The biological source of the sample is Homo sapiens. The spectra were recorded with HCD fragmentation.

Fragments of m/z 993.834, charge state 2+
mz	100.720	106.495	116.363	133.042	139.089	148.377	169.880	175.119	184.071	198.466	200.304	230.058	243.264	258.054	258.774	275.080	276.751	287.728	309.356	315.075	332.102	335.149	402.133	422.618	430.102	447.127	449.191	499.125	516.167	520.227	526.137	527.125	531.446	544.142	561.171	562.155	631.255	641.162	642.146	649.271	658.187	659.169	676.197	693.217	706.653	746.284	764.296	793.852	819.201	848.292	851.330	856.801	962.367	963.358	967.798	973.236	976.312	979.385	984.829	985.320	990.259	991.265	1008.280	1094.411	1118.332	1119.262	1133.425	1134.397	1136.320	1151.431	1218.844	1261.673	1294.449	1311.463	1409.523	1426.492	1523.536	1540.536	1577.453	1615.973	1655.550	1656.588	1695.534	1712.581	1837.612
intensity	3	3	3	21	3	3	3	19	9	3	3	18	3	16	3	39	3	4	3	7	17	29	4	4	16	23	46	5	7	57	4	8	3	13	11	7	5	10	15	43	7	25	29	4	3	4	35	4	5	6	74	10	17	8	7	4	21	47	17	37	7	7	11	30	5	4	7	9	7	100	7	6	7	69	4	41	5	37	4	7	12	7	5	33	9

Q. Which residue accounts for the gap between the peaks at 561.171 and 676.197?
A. Here the gap is 115.026, a match for aspartate (D) with its residue mass of 115.027.

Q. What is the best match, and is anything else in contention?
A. C(+57.02)NGDNDC(+57.02)GDQSDEANC(+57.02)R (confidence 99%)

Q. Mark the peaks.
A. 175.12 y1+ | 335.15 y2+ | 449.19 y3+ | 520.23 y4+ | 649.27 y5+ | 764.30 y6+ | 851.33 y7+ | 979.39 y8+ | 1094.41 y9+ | 1151.43 y10+ | 1311.46 y11+ | 1426.49 y12+ | 1540.54 y13+ | 1655.55 y14+ | 1712.58 y15+ | 856.80 y15++ | 275.08 b2+ | 332.10 b3+ | 447.13 b4+ | 561.17 b5+ | 676.20 b6+ | 1008.28 b9+ | 631.26 y5-H2O+ | 746.28 y6-H2O+ | 962.37 y8-NH3+ | 1133.43 y10-H2O+ | 1134.40 y10-NH3+ | 1294.45 y11-NH3+ | 258.05 b2-NH3+ | 315.08 b3-NH3+ | 430.10 b4-NH3+ | 544.14 b5-NH3+ | 658.19 b6-H2O+ | 659.17 b6-NH3+ | 819.20 b7-NH3+ | 990.26 b9-H2O+ | 1118.33 b10-H2O+ | 133.04 a1+ | 984.83 prec-H2O++ | 985.32 prec-NH3++ | 991.27 b9-H2O+ isotope

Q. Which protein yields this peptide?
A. Complement component C8 beta chain (C8B, P07358), residues 140 to 156.

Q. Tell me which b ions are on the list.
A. b2, b3, b4, b5, b6 and b9.